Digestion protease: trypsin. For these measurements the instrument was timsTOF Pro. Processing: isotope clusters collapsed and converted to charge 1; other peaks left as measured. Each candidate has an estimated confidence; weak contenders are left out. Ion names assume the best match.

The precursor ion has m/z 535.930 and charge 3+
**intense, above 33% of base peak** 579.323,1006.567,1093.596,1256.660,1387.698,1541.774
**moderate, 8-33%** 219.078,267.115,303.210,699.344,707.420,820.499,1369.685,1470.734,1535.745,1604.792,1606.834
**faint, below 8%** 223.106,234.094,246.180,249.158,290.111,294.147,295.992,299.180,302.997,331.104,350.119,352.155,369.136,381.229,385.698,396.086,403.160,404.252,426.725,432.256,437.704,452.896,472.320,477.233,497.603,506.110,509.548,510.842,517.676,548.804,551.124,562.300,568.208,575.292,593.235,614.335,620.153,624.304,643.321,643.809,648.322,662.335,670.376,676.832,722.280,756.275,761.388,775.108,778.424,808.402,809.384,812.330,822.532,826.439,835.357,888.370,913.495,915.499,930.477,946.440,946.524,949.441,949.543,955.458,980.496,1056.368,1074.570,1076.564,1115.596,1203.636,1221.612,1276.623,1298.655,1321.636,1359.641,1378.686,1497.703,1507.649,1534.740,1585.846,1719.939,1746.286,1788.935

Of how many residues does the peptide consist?
Residue count: 13.

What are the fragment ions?
ion	m/z
y2	303.210
y3	432.256
y4	579.323
y5	707.420
y6	820.499
y7	949.543
y8	1006.567
y9	1093.596
y10	1256.660
y11	1387.698
y12	1534.740
b2	219.078
b3	350.119
y4-NH3	562.300
y9-NH3	1076.564
y11-H2O	1369.685
y12-CH4SO	1470.734
b6-CH4SO	593.235
b7-CH4SO	722.280
b8-CH4SO	835.357
y12+i	1535.745

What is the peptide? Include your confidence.
AM(ox)MYSGELKFEKR 90%; SMMYSGELKFEKR 5%
Different peptides fit this precursor.

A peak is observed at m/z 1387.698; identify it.
Peak at m/z 1387.698, assigned y11: the last 11 residues (MYSGELKFEKR), charge 1+.